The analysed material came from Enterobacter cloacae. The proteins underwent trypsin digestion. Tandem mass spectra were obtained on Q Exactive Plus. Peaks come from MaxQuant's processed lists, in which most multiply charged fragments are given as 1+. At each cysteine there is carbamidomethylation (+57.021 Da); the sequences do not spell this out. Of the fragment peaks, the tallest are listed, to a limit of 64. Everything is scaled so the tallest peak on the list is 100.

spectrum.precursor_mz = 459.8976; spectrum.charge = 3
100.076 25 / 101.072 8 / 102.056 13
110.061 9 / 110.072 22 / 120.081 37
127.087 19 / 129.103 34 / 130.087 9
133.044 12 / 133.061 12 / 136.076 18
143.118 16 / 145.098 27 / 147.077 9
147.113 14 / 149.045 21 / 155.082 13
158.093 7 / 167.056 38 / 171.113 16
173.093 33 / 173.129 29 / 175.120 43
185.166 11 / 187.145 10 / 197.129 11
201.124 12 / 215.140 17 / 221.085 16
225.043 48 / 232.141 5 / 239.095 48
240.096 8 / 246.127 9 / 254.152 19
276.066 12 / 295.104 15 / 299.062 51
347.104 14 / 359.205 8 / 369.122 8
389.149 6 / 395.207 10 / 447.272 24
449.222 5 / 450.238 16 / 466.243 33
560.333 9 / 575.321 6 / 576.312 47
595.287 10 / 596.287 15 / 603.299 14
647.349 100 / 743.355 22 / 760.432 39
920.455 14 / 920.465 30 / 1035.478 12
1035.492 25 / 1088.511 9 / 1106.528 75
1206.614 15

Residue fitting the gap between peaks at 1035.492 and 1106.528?
Peak-to-peak difference 71.036; matches alanine (A), residue mass 71.037.

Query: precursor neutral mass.
1376.671 Da = 3 × (m/z − 1.00728).

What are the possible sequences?
- ATVADCLAESGKR	99%

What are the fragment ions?
m/z 175.120: y1
m/z 447.272: y4
m/z 576.312: y5
m/z 647.349: y6
m/z 760.432: y7
m/z 920.465: y8
m/z 1035.492: y9
m/z 1106.528: y10
m/z 603.299: y11^2+
m/z 173.093: b2
m/z 158.093: y1-NH3
m/z 1088.511: y10-H2O
m/z 155.082: b2-H2O
m/z 254.152: b3-H2O
m/z 145.098: a2
m/z 347.104: ADC internal
m/z 389.149: DCL internal
m/z 102.056: imm. E
m/z 133.044: imm. C(cam)

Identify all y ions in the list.
y1, y4, y5, y6, y7, y8, y9, y10 and y11.